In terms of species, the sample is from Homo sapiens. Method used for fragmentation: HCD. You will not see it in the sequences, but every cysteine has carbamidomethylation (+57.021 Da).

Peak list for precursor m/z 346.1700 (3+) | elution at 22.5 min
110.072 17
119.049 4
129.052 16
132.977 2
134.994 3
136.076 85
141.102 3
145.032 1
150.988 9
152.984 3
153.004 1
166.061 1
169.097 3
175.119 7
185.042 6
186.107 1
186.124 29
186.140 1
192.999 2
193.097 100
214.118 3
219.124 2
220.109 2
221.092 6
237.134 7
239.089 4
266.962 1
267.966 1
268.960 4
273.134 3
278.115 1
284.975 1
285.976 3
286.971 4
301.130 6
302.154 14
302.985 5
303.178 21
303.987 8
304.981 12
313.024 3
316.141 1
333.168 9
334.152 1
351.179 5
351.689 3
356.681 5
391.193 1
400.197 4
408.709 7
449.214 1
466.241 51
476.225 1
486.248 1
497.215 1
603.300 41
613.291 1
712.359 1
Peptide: GYNVHYGAR
Certainty: 99%
Modified residues: none
Chemical formula: C46H65N15O13
Theoretical neutral mass: 1035.4886 Da
Share of listed intensity explained: 76%
Cleavages seen: 6 of 8
Protein match: Mitochondrial disaggregase (CLPB, Q9H078)
Protein's organism: Homo sapiens
Neutral mass: 1035.488 Da
Residues the ladder does not order: G1-Y2, G7-A8
Fragment assignments: {"110.072": "immonium H", "136.076": "immonium Y", "175.119": "y1", "186.124": "internal-NV-CO", "193.097": "a2", "214.118": "internal-NV", "221.092": "b2", "237.134": "internal-VH", "273.134": "internal-HY-CO", "278.115": "internal-YN", "301.130": "internal-HY", "302.154": "y5++", "303.178": "y3", "351.179": "internal-NVH", "351.689": "y6++", "400.197": "y7-NH3++", "408.709": "y7++", "449.214": "y4-NH3", "466.241": "y4", "603.300": "y5"}